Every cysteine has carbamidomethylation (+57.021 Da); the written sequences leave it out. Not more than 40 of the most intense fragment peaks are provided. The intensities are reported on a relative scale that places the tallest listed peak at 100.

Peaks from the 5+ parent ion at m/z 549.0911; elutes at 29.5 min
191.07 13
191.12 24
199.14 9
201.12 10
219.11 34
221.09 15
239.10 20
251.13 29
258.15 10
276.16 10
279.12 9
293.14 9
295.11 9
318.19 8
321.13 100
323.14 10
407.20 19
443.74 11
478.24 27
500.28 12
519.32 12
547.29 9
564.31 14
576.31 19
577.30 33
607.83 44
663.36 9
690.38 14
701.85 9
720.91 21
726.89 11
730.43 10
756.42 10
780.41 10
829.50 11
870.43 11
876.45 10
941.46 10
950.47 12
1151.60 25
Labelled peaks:
y10++: 607.83
b2: 219.11
a2: 191.12
y12++: 720.91
y9++: 564.31
y8++: 500.28
y7++: 443.74
Putative peptide: FAANPNQNKNMALLSQLYHSPARR (prob. 0.90)
Precursor error: +7.7 ppm
Matched intensity: 23%
Backbone bonds with an ion: 6 of 23
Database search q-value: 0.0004
Taxon: Mus musculus
Neutral mass: 2740.419 Da
Stretches of unproven order: F1-A2, A3-A12, Y18-R24

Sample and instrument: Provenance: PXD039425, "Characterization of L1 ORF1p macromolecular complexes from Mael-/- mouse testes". The sample originates from Mus musculus. Sample details: strain: C57BL/6; material: testis extract; genotype: Mael knockout; time: 3 months of age; treatment: anti-ORF1p immunoprecipitation; rnase treatment: none. The sample was digested using trypsin. For these measurements the instrument was Q Exactive and fragmentation was done by HCD.